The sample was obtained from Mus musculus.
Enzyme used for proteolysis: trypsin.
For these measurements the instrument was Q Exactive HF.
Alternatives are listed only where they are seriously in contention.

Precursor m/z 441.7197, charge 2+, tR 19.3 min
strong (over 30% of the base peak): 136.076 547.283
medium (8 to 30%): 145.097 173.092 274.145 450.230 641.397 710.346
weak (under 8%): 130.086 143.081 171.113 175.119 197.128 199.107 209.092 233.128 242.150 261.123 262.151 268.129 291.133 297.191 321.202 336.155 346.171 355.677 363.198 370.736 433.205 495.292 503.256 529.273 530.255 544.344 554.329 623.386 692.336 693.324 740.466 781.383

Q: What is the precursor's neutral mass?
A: Subtract 1.00728 from the m/z and multiply the result by 2: 881.425 Da.

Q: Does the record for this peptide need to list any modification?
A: Negative.

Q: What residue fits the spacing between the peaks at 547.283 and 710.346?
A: The difference is 163.063, which corresponds to tyrosine (Y), residue mass 163.063.

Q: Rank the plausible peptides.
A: TAYPSTSR (prob. 99%)

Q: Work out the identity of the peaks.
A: 175.12: y1, 262.15: y2, 363.20: y3, 450.23: y4, 547.28: y5, 274.15: y5 2+, 710.35: y6, 355.68: y6 2+, 781.38: y7, 173.09: b2, 336.16: b3, 433.21: b4, 346.17: y3-NH3, 529.27: y5-H2O, 530.26: y5-NH3, 692.34: y6-H2O, 693.32: y6-NH3, 145.10: a2, 233.13: internal YP-CO, 261.12: internal YP, 136.08: imm Y
Likely co-fragmented peptide: AAVPTPAKK (2+, m/z 441.77): 143.08: b2, 242.15: b3, 544.34: y5, 641.40: y6, 740.47: y7